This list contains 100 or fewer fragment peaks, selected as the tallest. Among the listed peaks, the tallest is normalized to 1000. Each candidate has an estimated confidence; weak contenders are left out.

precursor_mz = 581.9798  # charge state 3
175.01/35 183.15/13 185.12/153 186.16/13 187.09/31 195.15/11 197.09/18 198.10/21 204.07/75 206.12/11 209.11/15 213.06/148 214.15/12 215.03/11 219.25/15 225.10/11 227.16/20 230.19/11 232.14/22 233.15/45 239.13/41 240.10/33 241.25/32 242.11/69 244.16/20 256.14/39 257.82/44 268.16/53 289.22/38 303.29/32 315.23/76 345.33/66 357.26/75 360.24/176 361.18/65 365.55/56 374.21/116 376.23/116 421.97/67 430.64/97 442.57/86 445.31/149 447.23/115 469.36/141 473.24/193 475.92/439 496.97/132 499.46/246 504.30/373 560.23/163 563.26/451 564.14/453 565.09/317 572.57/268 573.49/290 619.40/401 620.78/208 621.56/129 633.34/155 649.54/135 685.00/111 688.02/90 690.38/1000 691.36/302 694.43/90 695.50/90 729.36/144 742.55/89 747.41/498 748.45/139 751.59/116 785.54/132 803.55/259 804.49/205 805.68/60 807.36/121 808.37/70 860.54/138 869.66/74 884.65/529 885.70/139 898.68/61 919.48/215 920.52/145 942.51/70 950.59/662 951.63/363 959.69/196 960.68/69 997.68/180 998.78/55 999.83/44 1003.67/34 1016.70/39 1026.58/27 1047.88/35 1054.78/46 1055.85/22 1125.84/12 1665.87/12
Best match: KTLEVDVVIGADGANSR (very strong, 99%)
Modifications: none; Elemental formula: C73H126N22O27; Calculated mass: 1742.9163 Da; Bond coverage: 9 of 16; Measured neutral mass: 1742.918 Da
Ion assignments:
b2: 230.19
a3: 315.23
y8(2+): 374.21
y3: 376.23
y9-H2O(2+): 421.97
y9(2+): 430.64
y4: 447.23
b9(2+): 499.46
y5: 504.30
b11(2+): 563.26
y6: 619.40
b12(2+): 620.78
b13(2+): 649.54
b14(2+): 685.00
y7: 690.38
y7 iso1: 691.36
y8-H2O: 729.36
y8: 747.41
y8 iso1: 748.45
b7: 785.54
y9: 860.54
b8: 884.65
b8 iso1: 885.70
y10-NH3: 942.51
y10: 959.69
y10 iso1: 960.68
b9: 997.68
b9 iso1: 998.78
b10: 1054.78
b10 iso1: 1055.85

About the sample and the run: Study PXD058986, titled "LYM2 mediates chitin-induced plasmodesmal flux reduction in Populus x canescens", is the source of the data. Sample organism: Populus tremula x Populus alba. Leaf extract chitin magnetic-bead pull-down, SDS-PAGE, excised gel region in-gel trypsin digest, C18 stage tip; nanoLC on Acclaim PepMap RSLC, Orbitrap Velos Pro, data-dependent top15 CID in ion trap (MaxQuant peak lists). Proteins were digested with trypsin. Instrument of acquisition: LTQ Orbitrap Velos. Low-resolution MS/MS; allow 0.5 m/z on fragment masses.